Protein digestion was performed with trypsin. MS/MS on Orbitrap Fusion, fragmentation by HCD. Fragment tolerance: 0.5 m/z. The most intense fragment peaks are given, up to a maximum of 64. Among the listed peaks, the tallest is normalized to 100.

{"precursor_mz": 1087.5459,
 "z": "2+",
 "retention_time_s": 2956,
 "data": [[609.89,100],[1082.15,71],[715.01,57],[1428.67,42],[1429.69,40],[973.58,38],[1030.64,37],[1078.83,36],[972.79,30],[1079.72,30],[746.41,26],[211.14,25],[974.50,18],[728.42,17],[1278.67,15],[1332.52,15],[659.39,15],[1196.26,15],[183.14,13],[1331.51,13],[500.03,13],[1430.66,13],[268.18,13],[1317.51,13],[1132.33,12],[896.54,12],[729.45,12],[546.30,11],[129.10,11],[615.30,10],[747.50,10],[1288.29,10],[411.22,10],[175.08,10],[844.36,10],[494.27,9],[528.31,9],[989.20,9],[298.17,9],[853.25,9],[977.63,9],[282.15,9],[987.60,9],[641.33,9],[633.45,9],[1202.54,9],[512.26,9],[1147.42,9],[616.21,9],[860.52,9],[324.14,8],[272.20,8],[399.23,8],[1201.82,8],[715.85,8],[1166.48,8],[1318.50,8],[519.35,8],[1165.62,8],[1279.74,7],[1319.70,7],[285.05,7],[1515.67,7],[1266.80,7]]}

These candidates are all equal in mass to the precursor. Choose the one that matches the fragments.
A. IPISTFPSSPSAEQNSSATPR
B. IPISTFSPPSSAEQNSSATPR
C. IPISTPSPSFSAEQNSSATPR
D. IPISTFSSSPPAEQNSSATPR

The answer is B, IPISTFSPPSSAEQNSSATPR.

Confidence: 90%
Assignments:
ion	m/z
y1	175.08
a2	183.14
b2	211.14
y2	272.20
b3	324.14
b4	411.22
b5-H2O	494.27
b5	512.26
b6-H2O	641.33
b6	659.39
y14^2	715.01
b7-H2O	728.42
b7	746.41
b7 iso1	747.50
y8	860.52
y19-H2O^2	973.58
precursor-H2O^2	1078.83
y11	1147.42
y13	1331.51
y14	1428.67
y14 iso1	1429.69
y15	1515.67